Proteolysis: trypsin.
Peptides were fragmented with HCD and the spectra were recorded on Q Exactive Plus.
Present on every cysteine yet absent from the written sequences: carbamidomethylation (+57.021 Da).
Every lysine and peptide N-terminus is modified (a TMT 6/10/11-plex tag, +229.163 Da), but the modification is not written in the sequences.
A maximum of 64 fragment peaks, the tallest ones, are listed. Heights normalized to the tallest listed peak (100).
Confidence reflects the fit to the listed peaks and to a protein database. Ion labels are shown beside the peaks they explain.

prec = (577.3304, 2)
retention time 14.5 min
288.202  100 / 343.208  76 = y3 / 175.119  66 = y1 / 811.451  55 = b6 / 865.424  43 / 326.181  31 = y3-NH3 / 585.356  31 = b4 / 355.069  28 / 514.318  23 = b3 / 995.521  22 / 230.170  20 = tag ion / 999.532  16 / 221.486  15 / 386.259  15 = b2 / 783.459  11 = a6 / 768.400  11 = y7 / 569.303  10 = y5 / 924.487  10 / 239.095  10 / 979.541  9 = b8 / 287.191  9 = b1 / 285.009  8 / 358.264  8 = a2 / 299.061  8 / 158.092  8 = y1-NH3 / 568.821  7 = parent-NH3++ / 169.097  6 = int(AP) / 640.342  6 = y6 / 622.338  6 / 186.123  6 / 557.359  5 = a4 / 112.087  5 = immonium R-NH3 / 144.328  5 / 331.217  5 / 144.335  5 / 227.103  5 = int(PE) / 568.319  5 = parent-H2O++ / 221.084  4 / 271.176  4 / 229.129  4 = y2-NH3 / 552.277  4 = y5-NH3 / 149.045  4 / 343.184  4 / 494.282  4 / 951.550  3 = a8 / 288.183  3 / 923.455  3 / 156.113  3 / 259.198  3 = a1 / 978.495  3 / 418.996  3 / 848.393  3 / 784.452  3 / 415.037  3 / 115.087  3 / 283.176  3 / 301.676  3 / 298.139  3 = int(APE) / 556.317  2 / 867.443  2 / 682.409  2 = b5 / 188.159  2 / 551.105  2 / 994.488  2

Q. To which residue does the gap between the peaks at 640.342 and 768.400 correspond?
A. The residue matching the gap of 128.058 is glutamine (Q), residue mass 128.059.

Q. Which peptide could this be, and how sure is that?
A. GVQAPEPAR
ID confidence: 99%

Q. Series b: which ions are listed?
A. b1, b2, b3, b4, b5, b6 and b8.

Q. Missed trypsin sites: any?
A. There are none.

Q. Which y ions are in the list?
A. y1, y3, y5, y6 and y7.

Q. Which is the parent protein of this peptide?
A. Tetratricopeptide repeat protein (E8L03_04460, A0ABX6NC98), residues 187 to 195.